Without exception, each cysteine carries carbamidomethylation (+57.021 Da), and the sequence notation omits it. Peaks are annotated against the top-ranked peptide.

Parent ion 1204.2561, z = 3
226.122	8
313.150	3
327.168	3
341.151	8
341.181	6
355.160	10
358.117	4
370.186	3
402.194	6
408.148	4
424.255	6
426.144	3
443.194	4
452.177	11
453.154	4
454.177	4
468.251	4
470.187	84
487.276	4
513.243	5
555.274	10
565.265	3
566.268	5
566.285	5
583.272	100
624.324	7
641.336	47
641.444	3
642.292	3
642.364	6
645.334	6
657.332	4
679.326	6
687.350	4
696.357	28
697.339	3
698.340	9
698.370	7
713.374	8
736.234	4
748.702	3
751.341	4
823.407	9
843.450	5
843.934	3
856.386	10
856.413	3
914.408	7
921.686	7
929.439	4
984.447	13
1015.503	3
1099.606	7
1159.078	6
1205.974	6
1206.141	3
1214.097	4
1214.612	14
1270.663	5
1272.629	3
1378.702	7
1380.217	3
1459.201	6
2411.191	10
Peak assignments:
  641.336 y5
  1214.097 y20 2+
  1270.663 y21 2+
  341.151 b3
  470.187 b4
  583.272 b5
  696.357 b6
  856.386 b7
  984.447 b9
  624.324 y5-NH3
  452.177 b4-H2O
  453.154 b4-NH3
  565.265 b5-H2O
  679.326 b6-NH3
  313.150 a3
  555.274 a5
  355.160 int PQE
Hits:
#1 [Formyl]-SPQELLCGASLISDEWILTAAHCILYPPWNK (confidence 0.40)
#2 something else (confidence 0.60)
Observed mass: 3609.746 Da

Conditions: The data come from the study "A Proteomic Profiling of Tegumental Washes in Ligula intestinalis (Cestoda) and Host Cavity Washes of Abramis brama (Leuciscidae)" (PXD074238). Washes in PBS with protease inhibitors; SDS lysis, TCEP reduction, chloroacetamide alkylation, S-Trap trypsin digestion; nano-LC on Aurora C18 column, 70-min gradient; timsTOF Pro positive-mode DDA-PASEF. Conditions of this sample: extract: PBS wash with protease inhibitors. Proteins were subjected to digestion with trypsin. Measured on timsTOF Pro.